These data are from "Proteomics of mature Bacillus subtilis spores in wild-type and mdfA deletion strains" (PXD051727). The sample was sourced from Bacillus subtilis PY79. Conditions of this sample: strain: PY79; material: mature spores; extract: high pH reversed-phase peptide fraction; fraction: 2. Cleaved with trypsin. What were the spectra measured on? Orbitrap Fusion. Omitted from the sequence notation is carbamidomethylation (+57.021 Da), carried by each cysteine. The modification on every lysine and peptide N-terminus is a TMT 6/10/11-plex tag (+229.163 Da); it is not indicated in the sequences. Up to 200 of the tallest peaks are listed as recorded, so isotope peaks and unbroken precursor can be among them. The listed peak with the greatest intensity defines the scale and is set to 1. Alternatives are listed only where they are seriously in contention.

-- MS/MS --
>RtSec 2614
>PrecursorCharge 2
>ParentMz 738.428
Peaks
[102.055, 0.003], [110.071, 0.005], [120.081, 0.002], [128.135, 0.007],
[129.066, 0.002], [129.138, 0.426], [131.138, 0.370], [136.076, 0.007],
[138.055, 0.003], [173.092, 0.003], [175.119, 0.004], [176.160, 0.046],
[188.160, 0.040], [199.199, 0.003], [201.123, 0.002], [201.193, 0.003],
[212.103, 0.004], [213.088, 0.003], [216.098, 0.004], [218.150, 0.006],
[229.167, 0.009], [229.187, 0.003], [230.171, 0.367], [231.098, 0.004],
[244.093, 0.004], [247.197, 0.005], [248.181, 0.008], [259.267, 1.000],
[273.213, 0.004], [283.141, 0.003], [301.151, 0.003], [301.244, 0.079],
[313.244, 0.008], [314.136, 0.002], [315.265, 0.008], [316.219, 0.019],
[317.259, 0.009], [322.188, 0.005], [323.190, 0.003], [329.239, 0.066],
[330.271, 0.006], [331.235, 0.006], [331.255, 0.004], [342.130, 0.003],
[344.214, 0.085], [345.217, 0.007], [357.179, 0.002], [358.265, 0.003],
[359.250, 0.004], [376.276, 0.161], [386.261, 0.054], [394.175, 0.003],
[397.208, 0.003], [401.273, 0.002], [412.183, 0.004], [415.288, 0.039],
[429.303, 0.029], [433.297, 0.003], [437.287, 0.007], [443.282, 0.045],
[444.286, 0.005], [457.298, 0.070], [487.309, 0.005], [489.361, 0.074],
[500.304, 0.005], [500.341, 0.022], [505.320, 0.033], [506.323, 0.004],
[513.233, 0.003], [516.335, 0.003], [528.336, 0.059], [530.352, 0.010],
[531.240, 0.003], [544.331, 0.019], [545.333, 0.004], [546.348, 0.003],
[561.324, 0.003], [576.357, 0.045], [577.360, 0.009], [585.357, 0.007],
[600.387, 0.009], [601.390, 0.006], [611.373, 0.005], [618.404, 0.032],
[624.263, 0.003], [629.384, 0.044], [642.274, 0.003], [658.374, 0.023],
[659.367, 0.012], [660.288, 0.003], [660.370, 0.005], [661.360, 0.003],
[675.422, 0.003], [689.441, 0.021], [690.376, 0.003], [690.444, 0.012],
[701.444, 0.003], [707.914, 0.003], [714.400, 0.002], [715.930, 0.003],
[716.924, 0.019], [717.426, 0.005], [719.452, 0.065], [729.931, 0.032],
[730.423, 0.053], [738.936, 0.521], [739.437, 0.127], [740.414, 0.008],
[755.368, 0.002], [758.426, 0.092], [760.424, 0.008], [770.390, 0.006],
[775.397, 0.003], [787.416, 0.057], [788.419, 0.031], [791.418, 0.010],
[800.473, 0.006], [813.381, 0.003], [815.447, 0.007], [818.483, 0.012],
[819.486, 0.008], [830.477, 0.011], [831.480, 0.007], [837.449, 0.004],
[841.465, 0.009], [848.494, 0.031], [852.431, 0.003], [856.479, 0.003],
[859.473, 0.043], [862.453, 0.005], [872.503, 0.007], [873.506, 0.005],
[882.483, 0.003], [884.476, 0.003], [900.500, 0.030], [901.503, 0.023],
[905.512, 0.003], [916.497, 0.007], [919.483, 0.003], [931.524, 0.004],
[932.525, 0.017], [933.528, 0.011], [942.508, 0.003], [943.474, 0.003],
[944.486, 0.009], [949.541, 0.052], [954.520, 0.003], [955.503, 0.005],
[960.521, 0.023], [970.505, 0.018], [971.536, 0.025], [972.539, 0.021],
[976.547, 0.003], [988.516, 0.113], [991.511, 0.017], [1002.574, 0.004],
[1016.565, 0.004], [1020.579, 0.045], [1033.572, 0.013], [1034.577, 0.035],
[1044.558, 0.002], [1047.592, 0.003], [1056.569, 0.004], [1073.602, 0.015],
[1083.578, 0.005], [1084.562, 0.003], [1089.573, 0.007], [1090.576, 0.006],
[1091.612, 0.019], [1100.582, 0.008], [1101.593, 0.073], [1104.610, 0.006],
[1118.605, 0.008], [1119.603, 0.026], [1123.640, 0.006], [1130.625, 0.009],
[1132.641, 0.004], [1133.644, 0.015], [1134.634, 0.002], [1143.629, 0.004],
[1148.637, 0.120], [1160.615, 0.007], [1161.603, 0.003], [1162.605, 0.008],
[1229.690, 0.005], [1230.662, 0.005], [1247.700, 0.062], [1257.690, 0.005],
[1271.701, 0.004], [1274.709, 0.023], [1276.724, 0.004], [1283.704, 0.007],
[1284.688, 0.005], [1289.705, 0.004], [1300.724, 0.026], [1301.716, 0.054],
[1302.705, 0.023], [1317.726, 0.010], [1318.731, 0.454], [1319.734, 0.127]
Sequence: NVTNELAEK (firm, 99%)
Mods: only the fixed ones; Monoisotopic mass: 1474.8397 Da; Bond coverage: 8 of 8; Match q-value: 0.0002; Source protein: Uncharacterized protein YjoA (yjoA, O34334); Location: 16-24; Precursor neutral mass: 1474.841 Da; Stretches of unproven order: none
Annotation:
  376.276 y1
  505.320 y2
  576.357 y3
  689.441 y4
  818.483 y5
  932.525 y6
  1033.572 y7
  1132.641 y8
  344.214 b1
  443.282 b2
  544.331 b3
  658.374 b4
  787.416 b5
  900.500 b6
  971.536 b7
  1100.582 b8
  358.265 y1-18
  359.250 y1-17
  487.309 y2-18
  800.473 y5-18
  770.390 b5-17
  882.483 b6-18
  316.219 a1
  415.288 a2
  516.335 a3
  872.503 a6
  102.055 E immonium
  230.171 tag ion
  128.135 tag reporter
  129.138 tag reporter
  131.138 tag reporter
  345.217 b1+i
  444.286 b2+i
  506.323 y2+i
  545.333 b3+i
  577.360 y3+i
  690.444 y4+i
  788.419 b5+i
  819.486 y5+i
  873.506 a6+i
  901.503 b6+i
  933.528 y6+i
  972.539 b7+i